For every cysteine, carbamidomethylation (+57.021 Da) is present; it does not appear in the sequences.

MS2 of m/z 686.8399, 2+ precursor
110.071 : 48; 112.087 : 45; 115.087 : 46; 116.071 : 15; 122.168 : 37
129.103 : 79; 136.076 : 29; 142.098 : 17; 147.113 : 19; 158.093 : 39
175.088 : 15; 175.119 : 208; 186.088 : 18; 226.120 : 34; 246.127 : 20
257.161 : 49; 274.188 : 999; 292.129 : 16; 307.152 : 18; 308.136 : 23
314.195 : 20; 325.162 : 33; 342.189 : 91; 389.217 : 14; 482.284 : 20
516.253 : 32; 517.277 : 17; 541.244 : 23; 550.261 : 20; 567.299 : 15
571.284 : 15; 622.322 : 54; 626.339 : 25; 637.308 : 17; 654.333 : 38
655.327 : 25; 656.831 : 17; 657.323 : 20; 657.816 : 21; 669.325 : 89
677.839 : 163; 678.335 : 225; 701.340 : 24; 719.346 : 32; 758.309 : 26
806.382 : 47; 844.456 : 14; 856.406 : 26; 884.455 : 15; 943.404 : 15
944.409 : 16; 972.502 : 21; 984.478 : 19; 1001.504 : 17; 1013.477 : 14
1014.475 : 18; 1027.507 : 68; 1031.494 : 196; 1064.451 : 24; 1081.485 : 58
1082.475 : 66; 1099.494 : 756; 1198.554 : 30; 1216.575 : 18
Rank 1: QGRPQSW(+15.99)QDVR, very likely
PTMs: oxidation on W7
Molecular formula: C57H89N21O19
Cleavages seen: 8 of 10
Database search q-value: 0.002
Protein's organism: Homo sapiens
Precursor neutral mass: 1371.665 Da
Peak annotations:
175.12  y1
274.19  y2
389.22  y3
517.28  y4
719.35  y5
806.38  y6
1031.49  y8
516.25  y8++
186.09  b2
342.19  b3
567.30  b5
654.33  b6
856.41  b7
1099.49  b9
1198.55  b10
257.16  y2-NH3
701.34  y5-H2O
1013.48  y8-H2O
1014.48  y8-NH3
325.16  b3-NH3
637.31  b6-NH3
1081.49  b9-H2O
1082.48  b9-NH3
541.24  b9-H2O++
158.09  a2
314.20  a3
626.34  a6
677.84  parent-H2O++
678.34  parent-NH3++
226.12  int. PQ
758.31  int. PQSW(+15.99)QD
112.09  immonium R-NH3

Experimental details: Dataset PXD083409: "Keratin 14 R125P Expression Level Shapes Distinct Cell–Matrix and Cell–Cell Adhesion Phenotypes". The sample under study is from Homo sapiens. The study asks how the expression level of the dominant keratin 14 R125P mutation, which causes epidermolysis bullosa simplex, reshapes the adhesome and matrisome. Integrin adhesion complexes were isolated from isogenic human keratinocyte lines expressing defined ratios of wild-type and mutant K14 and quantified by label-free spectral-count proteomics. Sample details: material: integrin adhesion complexes from keratinocytes; time: 72 h culture; extract: DTBP-crosslinked integrin adhesion complex isolation, in-gel trypsin digestion. Proteolysis: trypsin. Instrument for these spectra: Q Exactive HF.